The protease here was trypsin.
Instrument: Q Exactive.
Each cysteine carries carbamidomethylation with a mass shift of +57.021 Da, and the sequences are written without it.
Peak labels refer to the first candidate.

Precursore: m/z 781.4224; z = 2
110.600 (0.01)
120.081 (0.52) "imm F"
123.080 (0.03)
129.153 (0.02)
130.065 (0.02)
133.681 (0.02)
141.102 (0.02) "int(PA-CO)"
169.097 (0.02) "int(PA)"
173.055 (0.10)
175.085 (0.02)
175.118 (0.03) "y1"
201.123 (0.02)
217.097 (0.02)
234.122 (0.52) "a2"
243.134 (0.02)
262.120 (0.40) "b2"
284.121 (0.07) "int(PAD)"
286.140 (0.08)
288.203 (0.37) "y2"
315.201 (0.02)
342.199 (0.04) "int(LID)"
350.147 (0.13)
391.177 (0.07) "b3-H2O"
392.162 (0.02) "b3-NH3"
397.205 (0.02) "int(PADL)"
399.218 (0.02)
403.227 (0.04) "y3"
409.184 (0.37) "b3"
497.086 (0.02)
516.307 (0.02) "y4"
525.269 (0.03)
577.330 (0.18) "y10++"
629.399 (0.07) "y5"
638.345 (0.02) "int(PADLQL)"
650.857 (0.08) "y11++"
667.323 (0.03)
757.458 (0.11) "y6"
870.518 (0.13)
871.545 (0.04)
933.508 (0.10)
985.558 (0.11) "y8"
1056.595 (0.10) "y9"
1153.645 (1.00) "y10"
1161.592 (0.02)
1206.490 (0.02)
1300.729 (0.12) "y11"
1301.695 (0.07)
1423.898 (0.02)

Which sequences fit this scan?
NFFPADLQLIDLR
Assignment confidence: high